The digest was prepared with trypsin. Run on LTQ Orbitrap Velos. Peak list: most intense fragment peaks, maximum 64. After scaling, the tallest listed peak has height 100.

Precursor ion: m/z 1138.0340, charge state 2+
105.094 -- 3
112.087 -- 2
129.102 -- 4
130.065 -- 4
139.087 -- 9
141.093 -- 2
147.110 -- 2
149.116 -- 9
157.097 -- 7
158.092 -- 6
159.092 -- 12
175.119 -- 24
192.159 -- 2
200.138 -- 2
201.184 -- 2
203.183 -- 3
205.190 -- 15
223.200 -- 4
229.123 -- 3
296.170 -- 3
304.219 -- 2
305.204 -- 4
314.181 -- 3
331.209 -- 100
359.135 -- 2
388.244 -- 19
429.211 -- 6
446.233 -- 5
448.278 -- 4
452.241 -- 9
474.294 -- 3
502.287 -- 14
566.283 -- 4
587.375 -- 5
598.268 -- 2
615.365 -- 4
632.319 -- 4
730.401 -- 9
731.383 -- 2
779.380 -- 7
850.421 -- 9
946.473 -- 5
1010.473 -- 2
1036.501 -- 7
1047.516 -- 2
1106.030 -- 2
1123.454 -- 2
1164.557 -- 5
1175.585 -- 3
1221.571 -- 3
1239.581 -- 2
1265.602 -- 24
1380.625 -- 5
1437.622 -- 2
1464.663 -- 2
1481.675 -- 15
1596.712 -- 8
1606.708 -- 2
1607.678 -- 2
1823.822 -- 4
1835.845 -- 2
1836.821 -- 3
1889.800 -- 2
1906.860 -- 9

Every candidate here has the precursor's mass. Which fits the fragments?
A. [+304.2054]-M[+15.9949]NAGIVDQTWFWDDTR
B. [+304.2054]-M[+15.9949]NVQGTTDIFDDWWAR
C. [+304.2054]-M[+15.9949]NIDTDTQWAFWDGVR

[+304.2054]-M[+15.9949]NIDTDTQWAFWDGVR, candidate C. The matched b and y ions number 4 for A, 4 for B and 17 for C.

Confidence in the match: 0.99
Explained peaks: 112.087 = imm R-NH3, 129.102 = internal GV-CO, 157.097 = internal GV, 158.092 = y1-NH3, 159.092 = imm W, 175.119 = y1, 314.181 = y3-NH3, 331.209 = y3, 359.135 = internal WDG, 429.211 = y4-NH3, 446.233 = y4, 452.241 = b1, 566.283 = b2, 632.319 = y5, 730.401 = b4-CH4SO, 779.380 = y6, 850.421 = y7, 946.473 = b6-CH4SO, 1010.473 = b6, 1036.501 = y8, 1047.516 = b7-CH4SO, 1164.557 = y9, 1175.585 = b8-CH4SO, 1221.571 = b8-H2O, 1239.581 = b8, 1265.602 = y10, 1380.625 = y11, 1464.663 = y12-NH3, 1481.675 = y12, 1596.712 = y13, 1823.822 = y15